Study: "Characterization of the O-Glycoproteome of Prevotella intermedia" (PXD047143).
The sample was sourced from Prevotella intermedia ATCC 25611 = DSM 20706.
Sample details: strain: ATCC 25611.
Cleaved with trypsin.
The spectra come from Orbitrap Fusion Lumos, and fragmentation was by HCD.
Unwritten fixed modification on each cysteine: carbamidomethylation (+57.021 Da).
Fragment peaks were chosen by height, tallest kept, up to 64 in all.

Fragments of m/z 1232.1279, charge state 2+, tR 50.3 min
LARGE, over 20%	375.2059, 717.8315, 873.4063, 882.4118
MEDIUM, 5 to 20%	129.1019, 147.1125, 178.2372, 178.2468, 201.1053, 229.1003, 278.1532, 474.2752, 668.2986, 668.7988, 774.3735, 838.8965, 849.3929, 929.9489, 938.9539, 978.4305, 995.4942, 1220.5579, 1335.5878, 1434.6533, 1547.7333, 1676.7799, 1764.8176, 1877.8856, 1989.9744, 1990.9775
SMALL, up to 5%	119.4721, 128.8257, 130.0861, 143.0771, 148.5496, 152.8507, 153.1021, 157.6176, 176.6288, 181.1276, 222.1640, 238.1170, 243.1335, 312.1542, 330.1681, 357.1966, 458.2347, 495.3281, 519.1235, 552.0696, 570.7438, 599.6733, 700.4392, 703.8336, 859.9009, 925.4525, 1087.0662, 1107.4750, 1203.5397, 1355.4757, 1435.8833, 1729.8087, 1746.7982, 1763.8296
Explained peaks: y1 +K = 147.1125; y2 +M = 278.1532; y3 +P = 375.2059; y4 +V = 474.2752; y6 +IL = 700.4392; b7 = 849.3929; b8 +E = 978.4305; b9 +E = 1107.4750; b10 +L = 1220.5579; b11 +D = 1335.5878; b11^2+ = 668.2986; b12 +V = 1434.6533; b12^2+ = 717.8315; b13 +L = 1547.7333; b13^2+ = 774.3735; b14 +E = 1676.7799; b14^2+ = 838.8965; b15 +S = 1763.8296; b15^2+ = 882.4118; b16^2+ +I = 938.9539; b17 +L = 1989.9744; b17^2+ = 995.4942; y1-H2O = 129.1019; y1-NH3 = 130.0861; y3-H2O = 357.1966; b10-NH3 = 1203.5397; b15-NH3 = 1746.7982; b15-H2O^2+ = 873.4063; b16-H2O^2+ = 929.9489; internal PM-CO = 201.1053; internal PM = 229.1003; internal EL = 243.1335; internal LES-H2O = 312.1542; internal LES = 330.1681; b11^2+ M+1 = 668.7988; b17 M+1 = 1990.9775
Candidate sequences: {"KYSTMTHEELDVLESILVPMK": 0.99}
PTMs: none | Calculated mass: 2462.2437 Da | Precursor error: -1.0 ppm | Residues the ladder does not order: K1-H7